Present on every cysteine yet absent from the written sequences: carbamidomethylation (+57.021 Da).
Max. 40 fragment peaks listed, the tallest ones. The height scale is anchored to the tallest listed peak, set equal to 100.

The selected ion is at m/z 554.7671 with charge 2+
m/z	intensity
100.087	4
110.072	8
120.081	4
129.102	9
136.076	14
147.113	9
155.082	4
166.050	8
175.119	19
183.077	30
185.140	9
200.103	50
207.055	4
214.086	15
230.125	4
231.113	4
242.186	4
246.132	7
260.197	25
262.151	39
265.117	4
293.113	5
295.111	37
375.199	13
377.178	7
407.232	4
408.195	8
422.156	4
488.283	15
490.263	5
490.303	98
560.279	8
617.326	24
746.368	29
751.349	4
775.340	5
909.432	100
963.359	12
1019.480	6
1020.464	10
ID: AQYEEIAQ[+0.9840]R [high, 98%]
Calculated mass: 1107.5197 Da | Mass error: -0.0 ppm | Explained intensity: 48% | Bond coverage: 6 of 8 | Precursor neutral mass: 1107.520 Da | Order not fixed by the main ion series: A1-Q2, A7-Q8
Peak assignments:
100.087	4	?
110.072	8	?
120.081	4	?
129.102	9	?
136.076	14	Y immonium
147.113	9	?
155.082	4	?
166.050	8	?
175.119	19	y(1)
183.077	30	b(2)-NH3
185.140	9	?
200.103	50	b(2)
207.055	4	?
214.086	15	?
230.125	4	?
231.113	4	?
242.186	4	?
246.132	7	?
260.197	25	?
262.151	39	?
265.117	4	internal YE-CO
293.113	5	internal YE
295.111	37	?
375.199	13	y(3)
377.178	7	?
407.232	4	?
408.195	8	?
422.156	4	internal YEE
488.283	15	y(4)
490.263	5	?
490.303	98	?
560.279	8	?
617.326	24	y(5)
746.368	29	y(6)
751.349	4	?
775.340	5	?
909.432	100	y(7)
963.359	12	?
1019.480	6	y(8)-H2O
1020.464	10	y(8)-NH3

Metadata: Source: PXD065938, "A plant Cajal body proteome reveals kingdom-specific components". Sample: Nicotiana benthamiana. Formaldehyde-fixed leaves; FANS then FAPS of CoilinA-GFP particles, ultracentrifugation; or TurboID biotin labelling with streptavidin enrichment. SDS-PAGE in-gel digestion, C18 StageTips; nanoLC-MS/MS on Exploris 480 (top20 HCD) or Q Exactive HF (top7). Sample conditions: material: leaf; extract: streptavidin-enriched biotinylated proteins; treatment: biotin labelling; method: Q Exactive HF, top7; pooled peak list. Digestion: trypsin. Charge deconvolution was applied to those fragments whose charge was readable.